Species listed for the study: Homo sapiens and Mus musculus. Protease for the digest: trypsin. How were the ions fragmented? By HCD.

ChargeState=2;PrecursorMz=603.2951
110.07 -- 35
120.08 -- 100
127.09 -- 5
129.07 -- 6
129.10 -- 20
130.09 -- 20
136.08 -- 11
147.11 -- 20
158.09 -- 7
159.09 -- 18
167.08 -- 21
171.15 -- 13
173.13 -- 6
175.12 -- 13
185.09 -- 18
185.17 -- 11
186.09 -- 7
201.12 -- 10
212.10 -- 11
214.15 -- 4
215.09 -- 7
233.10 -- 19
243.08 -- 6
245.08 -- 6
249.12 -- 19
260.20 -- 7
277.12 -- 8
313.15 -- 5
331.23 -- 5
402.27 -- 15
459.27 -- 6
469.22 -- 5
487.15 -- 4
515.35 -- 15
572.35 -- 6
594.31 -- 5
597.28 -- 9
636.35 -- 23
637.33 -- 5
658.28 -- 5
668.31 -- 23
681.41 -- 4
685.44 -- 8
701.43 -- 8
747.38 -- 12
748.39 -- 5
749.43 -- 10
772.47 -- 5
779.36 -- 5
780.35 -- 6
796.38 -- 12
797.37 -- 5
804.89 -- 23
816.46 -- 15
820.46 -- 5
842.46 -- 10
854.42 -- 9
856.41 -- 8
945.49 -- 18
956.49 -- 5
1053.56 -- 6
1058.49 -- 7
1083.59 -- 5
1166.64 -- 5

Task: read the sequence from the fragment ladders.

Precursor m/z = 603.2951, charge = 2+, neutral mass = 1204.576 Da.

y series, reading in from the C-terminus, initial value water plus a proton (19.018):
y1 147.11: +128.09 = K
y2 260.20: +113.09 = L/I
y3 331.23: +71.03 = A
y4 402.27: +71.04 = A
y5 515.35: +113.08 = L/I
y6 701.43: +186.08 = W
y7 816.46: +115.03 = D
y8 945.49: +129.03 = E
What remains between the final y ion and the whole peptide (MH+)? 260.09 = a gap that could be E + M

These steps get as far as [gap 260.09]EDWLAALK, leaving the gaps open. Leu and Ile weigh the same, so both are written L.

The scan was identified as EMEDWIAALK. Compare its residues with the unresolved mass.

EM weighs 260.083, for the gap of 260.09.
Total: 1204.580 Da calculated, 1204.576 Da from the precursor.

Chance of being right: 99%
Ions assigned: y1-H2O (129.10), y1-NH3 (130.09), y1 (147.11), immonium W (159.09), a2 (233.10), b2-H2O (243.08), y2 (260.20), y3 (331.23), y4 (402.27), b4-H2O (487.15), y5 (515.35), y6 (701.43), y7 (816.46), y8 (945.49)
Probable co-eluting peptide: TTQIGC(+57.02)LLRLEPNLQAQMYR (4+, m/z 602.07): y1 (175.12), y3 (469.22), y4 (597.28), y5 (668.31), y6 (796.38)